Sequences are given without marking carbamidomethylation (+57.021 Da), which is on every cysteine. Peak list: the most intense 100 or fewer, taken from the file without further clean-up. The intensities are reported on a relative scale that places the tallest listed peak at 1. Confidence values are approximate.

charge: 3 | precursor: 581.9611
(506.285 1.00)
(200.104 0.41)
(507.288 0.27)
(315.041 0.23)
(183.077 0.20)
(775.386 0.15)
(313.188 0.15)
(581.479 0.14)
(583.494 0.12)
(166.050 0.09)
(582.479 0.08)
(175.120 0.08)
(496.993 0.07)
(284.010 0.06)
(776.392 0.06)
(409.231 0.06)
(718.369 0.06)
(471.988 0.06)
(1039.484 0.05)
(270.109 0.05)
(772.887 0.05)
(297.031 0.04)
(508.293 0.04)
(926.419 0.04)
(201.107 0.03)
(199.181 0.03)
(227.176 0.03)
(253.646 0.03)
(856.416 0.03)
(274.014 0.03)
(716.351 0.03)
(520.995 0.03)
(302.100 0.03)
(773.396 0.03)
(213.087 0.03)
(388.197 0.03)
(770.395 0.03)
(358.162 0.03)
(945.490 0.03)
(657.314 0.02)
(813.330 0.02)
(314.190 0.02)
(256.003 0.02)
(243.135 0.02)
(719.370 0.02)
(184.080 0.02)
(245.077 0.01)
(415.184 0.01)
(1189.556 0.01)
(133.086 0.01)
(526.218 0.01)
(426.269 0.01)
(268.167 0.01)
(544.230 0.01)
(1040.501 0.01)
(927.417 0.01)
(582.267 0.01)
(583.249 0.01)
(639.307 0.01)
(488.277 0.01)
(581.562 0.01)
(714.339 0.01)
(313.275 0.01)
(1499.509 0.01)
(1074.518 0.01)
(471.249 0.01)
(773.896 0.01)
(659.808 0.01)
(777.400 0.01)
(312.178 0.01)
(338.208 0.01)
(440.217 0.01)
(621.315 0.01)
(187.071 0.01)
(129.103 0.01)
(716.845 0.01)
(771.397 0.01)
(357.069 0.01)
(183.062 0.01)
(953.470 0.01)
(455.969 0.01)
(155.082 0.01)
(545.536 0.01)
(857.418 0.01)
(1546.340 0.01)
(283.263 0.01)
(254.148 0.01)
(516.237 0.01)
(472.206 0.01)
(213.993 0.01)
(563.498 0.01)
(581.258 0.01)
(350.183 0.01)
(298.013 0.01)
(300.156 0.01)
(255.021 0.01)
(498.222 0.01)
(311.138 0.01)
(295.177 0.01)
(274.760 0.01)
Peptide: AQLLEDEGLGPDPPHR - 99%
Modified residues: none
Mass error: +1.6 ppm
Explained intensity: 68%
Protein: Disabled homolog 2-interacting protein (DAB2IP, Q5VWQ8)
Residues: 1011-1026
Species: Homo sapiens
Observed mass: 1742.861 Da
Assignments: int(GP) (155.082); y1 (175.120); b2-NH3 (183.077); b2-NH3 13C (184.080); int(EG) (187.071); int(LL-CO) (199.181); b2 (200.104); b2 13C (201.107); int(PD) (213.087); int(LL) (227.176); int(LE) (243.135); int(ED) (245.077); y4²⁺ (253.646); y4²⁺ 13C (254.148); int(LGP) (268.167); int(GPD) (270.109); b3-H2O (295.177); int(EGL) (300.156); int(DEG) (302.100); y2 (312.178); b3 (313.188); b3 13C (314.190); int(LED) (358.162); y7²⁺ (388.197); y3 (409.231); int(DEGL) (415.184); b4 (426.269); int(LLED) (471.249); y4-H2O (488.277); y4 (506.285); y4 13C (507.288); y4 13C2 (508.293); y5 (621.315); y12²⁺ (659.808); y13²⁺ (716.351); y6 (718.369); y6 13C (719.370); y14²⁺ (772.887); y7 (775.386); y7 13C (776.392); y7 13C2 (777.400); b8 (856.416); b8 13C (857.418); y9 (945.490); y11 (1189.556)

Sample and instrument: Taxonomy: Homo sapiens. Fragmentation method: HCD.